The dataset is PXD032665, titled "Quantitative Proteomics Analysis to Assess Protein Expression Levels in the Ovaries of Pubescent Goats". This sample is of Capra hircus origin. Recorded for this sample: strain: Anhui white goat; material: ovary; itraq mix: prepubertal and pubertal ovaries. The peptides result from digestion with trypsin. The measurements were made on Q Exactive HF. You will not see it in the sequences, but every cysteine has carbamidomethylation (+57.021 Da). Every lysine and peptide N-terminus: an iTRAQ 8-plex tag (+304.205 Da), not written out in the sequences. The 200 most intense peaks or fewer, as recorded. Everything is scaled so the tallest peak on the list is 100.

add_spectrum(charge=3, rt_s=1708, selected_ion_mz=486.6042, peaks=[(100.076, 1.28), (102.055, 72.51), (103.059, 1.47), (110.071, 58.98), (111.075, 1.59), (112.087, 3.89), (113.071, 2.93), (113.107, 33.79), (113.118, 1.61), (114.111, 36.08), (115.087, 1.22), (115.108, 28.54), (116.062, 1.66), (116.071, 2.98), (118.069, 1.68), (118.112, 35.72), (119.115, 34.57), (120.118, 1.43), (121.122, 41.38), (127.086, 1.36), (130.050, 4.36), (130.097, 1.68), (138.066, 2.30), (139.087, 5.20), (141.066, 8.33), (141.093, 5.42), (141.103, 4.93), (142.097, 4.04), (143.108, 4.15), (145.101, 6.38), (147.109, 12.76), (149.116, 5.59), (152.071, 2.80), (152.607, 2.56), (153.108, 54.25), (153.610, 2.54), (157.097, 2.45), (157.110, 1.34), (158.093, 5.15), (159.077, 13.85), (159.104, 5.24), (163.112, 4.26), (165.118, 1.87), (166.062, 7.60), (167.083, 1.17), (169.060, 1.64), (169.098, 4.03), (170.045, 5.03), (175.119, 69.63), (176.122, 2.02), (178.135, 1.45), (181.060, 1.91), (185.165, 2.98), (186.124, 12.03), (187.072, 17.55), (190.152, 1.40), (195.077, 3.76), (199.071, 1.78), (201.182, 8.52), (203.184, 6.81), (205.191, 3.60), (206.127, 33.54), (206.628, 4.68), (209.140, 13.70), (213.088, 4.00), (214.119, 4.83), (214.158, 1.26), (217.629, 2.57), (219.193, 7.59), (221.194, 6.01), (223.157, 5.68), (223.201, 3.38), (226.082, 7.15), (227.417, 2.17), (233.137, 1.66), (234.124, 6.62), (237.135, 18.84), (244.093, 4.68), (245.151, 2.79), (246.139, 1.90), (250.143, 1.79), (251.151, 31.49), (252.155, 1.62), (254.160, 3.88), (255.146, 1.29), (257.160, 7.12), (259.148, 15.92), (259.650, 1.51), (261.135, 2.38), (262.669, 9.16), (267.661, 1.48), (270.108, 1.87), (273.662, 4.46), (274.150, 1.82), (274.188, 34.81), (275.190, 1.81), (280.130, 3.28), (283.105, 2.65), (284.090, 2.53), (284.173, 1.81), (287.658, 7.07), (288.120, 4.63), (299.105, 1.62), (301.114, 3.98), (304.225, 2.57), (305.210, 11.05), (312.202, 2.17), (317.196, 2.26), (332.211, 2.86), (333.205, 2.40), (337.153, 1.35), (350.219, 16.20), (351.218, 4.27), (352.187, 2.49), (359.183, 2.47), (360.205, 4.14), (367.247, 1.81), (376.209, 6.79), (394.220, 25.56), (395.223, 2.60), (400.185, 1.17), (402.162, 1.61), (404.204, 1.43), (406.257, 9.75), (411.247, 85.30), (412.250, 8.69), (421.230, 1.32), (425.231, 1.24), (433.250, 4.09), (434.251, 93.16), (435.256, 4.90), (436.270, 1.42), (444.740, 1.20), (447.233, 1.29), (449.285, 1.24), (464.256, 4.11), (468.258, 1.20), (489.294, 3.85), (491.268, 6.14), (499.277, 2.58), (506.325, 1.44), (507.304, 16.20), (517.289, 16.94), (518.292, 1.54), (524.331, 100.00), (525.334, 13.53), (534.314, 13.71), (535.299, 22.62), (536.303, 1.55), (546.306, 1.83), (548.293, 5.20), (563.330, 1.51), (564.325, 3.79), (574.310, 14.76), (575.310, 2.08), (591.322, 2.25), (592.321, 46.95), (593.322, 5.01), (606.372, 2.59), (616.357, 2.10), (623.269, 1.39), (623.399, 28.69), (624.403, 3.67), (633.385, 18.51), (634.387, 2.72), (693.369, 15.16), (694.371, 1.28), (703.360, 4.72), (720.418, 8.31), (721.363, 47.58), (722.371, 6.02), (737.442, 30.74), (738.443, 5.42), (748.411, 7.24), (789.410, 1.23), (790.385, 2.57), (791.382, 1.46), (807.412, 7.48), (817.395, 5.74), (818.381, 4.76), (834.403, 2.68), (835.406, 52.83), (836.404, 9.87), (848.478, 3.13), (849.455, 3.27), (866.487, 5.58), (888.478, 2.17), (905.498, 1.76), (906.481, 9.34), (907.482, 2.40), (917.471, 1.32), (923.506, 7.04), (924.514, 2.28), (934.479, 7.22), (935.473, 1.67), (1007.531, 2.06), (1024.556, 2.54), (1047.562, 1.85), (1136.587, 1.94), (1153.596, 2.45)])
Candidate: ETGENVLHVR
Estimated confidence: near certain, 99%
Molecular formula: C55[13C]7H104N19[15N]O20; Explained intensity: 77%; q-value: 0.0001; From protein: Bifunctional UDP-N-acetylglucosamine 2-epimerase/N-acetylmannosamine kinase (GNE, A0A452G8I9); Position in protein: 326-335; Taxon: Capra hircus; Observed mass: 1456.791 Da; Order not fixed by the main ion series: none
Matched peaks:
524.331 y4
434.251 b1
411.247 y3
102.055 immonium E
175.119 y1
110.071 immonium H
835.406 b5
721.363 b4
592.321 b3
121.122 reporter
114.111 reporter
118.112 reporter
274.188 y2
119.115 reporter
113.107 reporter
206.127 y3++
251.151 LH internal
737.442 y6
623.399 y5
115.108 reporter
394.220 y3-NH3
535.299 b2
237.135 HV internal
187.072 GE internal
517.289 b2-H2O
350.219 VLH internal
507.304 a2
693.369 a4
574.310 b3-H2O
159.077 TG internal
209.140 HV-CO internal
525.334 y4 M+1
186.124 NV-CO internal
836.404 b5 M+1
406.257 a1
906.481 y8-NH3
262.669 y4++
412.250 y3 M+1
141.066 TG-H2O internal
720.418 y6-NH3
807.412 a5
934.479 b6
226.082 EN-H2O internal
257.160 y2-NH3
923.506 y8
722.371 b4 M+1
817.395 b5-H2O
223.157 LH-CO internal
866.487 y7
738.443 y6 M+1
158.093 y1-NH3
593.322 b3 M+1
435.256 b1 M+1
214.119 NV internal
818.381 b5-NH3
703.360 b4-H2O
244.093 EN internal
206.628 y3++ M+1
288.120 TGE internal
301.114 GEN internal
112.087 immonium R-NH3
564.325 a3
624.403 y5 M+1
849.455 y7-NH3
848.478 y7-H2O
283.105 GEN-H2O internal
395.223 y3-NH3 M+1
606.372 y5-NH3
1024.556 y9
907.482 y8-NH3 M+1
924.514 y8 M+1
312.202 y5++
575.310 b3-H2O M+1
1007.531 y9-NH3
176.122 y1 M+1
270.108 TGE-H2O internal
1047.562 b7
275.190 y2 M+1
905.498 y8-H2O
169.060 GE-H2O internal
252.155 LH internal M+1
113.118 reporter
402.162 TGEN internal
111.075 immonium H M+1
536.303 b2 M+1
518.292 b2-H2O M+1
103.059 immonium E M+1
120.118 reporter
157.110 y1-H2O
694.371 a4 M+1
449.285 VLHV internal
425.231 y7-NH3++
400.185 GENV internal